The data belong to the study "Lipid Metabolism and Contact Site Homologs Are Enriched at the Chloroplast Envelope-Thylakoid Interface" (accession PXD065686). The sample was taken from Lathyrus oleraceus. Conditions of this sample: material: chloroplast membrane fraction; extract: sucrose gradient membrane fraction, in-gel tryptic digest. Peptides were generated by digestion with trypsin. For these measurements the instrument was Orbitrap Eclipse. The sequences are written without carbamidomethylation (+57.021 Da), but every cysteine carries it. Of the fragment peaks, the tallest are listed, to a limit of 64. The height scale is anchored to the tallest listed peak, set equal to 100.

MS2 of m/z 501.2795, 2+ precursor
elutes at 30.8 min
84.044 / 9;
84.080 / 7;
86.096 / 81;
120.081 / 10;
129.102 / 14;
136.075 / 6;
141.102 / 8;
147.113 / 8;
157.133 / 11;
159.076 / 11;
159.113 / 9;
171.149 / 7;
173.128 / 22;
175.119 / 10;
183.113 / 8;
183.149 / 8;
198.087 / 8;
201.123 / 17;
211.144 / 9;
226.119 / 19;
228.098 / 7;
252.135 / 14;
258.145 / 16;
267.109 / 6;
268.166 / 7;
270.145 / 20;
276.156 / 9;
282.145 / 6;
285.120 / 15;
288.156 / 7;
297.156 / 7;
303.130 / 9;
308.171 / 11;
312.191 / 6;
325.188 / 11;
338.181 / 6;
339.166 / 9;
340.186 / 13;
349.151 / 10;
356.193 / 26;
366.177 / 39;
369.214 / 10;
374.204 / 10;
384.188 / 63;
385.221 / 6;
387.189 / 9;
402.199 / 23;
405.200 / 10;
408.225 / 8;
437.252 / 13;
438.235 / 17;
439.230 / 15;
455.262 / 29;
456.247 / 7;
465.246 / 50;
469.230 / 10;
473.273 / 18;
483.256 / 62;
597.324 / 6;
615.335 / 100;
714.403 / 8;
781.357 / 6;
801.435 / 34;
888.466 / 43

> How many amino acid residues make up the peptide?
A total of 9 residues.

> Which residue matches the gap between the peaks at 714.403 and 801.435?
The spacing comes out at 87.032. That corresponds to serine (S), residue mass 87.032.

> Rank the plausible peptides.
ISSVPIEEK (prob. 99%)

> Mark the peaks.
84.044 → imm E-H2O
84.080 → imm K-NH3
86.096 → imm L/I
129.102 → y_1-H2O
147.113 → y_1
173.128 → a_2
183.113 → b_2-H2O
201.123 → b_2
258.145 → y_2-H2O
270.145 → b_3-H2O
276.156 → y_2
288.156 → b_3
308.171 → y_5^2
340.186 → internal PIE
369.214 → b_4-H2O
387.189 → y_3-H2O
405.200 → y_3
469.230 → internal PIEE
597.324 → y_5-H2O
615.335 → y_5
714.403 → y_6
801.435 → y_7
888.466 → y_8

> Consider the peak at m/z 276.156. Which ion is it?
The ion y_2 accounts for m/z 276.156: the last 2 residues (EK), charge 1+.

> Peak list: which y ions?
y1, y2, y3, y5, y6, y7 and y8.